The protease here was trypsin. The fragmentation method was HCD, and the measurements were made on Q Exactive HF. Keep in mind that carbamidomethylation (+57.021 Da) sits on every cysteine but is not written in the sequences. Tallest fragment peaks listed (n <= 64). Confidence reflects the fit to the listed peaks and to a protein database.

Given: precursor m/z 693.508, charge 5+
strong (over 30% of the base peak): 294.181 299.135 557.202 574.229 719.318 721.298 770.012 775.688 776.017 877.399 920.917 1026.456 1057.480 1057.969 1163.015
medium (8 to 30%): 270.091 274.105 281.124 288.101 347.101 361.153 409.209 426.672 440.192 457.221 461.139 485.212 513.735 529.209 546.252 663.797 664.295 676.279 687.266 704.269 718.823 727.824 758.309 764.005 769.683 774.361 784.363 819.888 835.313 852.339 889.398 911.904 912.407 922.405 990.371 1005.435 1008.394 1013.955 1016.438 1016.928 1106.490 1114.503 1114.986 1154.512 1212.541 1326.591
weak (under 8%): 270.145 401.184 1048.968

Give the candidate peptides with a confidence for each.
CGENLFMSSIPNSWSDAIQNWHDEVHDFK - secure, 99%

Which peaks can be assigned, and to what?
| m/z | ion |
|---|---|
| 294.181 | y2+ |
| 409.209 | y3+ |
| 889.398 | y7+ |
| 1026.456 | y8+ |
| 513.735 | y8++ |
| 1212.541 | y9+ |
| 1326.591 | y10+ |
| 663.797 | y10++ |
| 727.824 | y11++ |
| 784.363 | y12++ |
| 819.888 | y13++ |
| 877.399 | y14++ |
| 920.917 | y15++ |
| 1013.955 | y16++ |
| 1057.480 | y17++ |
| 1114.503 | y18++ |
| 1163.015 | y19++ |
| 775.688 | y19+++ |
| 347.101 | b3+ |
| 461.139 | b4+ |
| 574.229 | b5+ |
| 721.298 | b6+ |
| 852.339 | b7+ |
| 718.823 | y11-H2O++ |
| 719.318 | y11-NH3++ |
| 911.904 | y15-H2O++ |
| 912.407 | y15-NH3++ |
| 1005.435 | y16-NH3++ |
| 1048.968 | y17-NH3++ |
| 1154.512 | y19-NH3++ |
| 557.202 | b5-NH3+ |
| 704.269 | b6-NH3+ |
| 835.313 | b7-NH3+ |
| 1008.394 | b9-H2O+ |
| 274.105 | internal SDA |
| 281.124 | internal PNS-H2O |
| 299.135 | internal PNS |
| 361.153 | internal SWS |
| 485.212 | internal PNSW |
| 664.295 | y10++ M+1 |
| 776.017 | y19+++ M+1 |

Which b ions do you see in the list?
b3, b4, b5, b6 and b7.